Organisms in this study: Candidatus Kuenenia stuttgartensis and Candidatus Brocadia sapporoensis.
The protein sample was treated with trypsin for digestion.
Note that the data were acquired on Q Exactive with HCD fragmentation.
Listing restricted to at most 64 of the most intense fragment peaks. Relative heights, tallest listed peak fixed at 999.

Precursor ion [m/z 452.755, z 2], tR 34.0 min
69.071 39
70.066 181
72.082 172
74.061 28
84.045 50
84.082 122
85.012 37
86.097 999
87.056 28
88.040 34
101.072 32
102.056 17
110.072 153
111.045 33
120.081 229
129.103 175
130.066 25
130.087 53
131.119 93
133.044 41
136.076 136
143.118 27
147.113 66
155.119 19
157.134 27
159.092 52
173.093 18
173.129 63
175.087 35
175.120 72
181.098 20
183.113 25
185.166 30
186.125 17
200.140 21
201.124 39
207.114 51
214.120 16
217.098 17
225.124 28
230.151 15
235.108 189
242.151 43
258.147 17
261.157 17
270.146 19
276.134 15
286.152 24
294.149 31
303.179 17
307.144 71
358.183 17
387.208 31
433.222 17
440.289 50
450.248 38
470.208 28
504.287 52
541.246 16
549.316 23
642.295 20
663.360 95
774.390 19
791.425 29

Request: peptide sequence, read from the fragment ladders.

Given a precursor m/z of 452.755 and a charge of 2+, the neutral mass equals 903.495 Da.

We read the y series from the C-terminus, starting from water plus a proton (19.018):
y1 175.120: +156.102 = R
y2 303.179: +128.059 = Q
y3 450.248: +147.069 = F
y4 549.316: +99.068 = V
y5 663.360: +114.044 = N
y6 791.425: +128.065 = Q
From the last y ion to the whole peptide (MH+): 113.08 = L/I

IQNVFQR is the matched peptide, and its calculated mass is 903.493 Da. Caveat: nothing in these steps tells L from I.

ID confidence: 0.99
Marked peaks: 86.097: immonium L/I, 120.081: immonium F, 72.082: immonium V, 663.360: y5, 175.120: y1, 84.045: immonium Q-NH3, 242.151: b2, 450.248: y3, 101.072: immonium Q, 791.425: y6, 225.124: b2-NH3, 87.056: immonium N, 286.152: y2-NH3, 549.316: y4, 774.390: y6-NH3, 433.222: y3-NH3, 303.179: y2, 186.125: int(NV-CO), 214.120: int(NV), 276.134: int(FQ)